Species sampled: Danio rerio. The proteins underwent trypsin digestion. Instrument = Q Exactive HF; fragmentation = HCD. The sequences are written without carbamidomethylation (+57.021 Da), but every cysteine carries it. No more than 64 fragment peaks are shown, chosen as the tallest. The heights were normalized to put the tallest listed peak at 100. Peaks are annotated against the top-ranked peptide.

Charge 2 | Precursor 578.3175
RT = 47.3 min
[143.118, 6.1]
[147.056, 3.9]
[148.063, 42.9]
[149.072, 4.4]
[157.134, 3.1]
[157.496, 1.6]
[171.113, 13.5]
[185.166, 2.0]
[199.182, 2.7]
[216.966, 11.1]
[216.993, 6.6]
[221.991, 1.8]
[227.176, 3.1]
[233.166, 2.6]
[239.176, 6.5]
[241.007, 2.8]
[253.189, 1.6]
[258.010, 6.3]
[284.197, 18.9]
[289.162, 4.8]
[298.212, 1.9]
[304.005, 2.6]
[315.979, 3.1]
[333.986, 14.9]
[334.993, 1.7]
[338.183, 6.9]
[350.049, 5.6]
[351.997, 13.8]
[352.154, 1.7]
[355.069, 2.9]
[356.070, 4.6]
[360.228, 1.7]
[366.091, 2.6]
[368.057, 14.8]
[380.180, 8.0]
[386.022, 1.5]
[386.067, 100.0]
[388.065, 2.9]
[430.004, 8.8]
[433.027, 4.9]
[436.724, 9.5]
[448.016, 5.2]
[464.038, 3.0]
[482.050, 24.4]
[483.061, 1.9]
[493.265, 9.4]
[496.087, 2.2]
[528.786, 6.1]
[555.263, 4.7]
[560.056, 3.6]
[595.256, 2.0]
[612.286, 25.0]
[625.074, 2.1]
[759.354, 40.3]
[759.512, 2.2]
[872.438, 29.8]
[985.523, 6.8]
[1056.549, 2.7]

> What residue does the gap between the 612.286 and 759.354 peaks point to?
A difference of 147.068 is observed; it matches phenylalanine (F), residue mass 147.068.

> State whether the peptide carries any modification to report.
None.

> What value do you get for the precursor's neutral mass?
1154.620 Da, which is the difference m/z − 1.00728 multiplied by 2.

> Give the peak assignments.
m/z 289.162: y2 +NR
m/z 555.263: y4 +HE
m/z 612.286: y5 +G
m/z 759.354: y6 +F
m/z 380.180: y6^2
m/z 872.438: y7 +L
m/z 436.724: y7^2
m/z 985.523: y8 +I
m/z 493.265: y8^2
m/z 528.786: y9^2 +A
m/z 171.113: b2 +VA
m/z 284.197: b3 +I
m/z 595.256: y5-NH3
m/z 143.118: a2
m/z 298.212: internal-AIL

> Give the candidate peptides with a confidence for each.
VAILFGHENR [very high]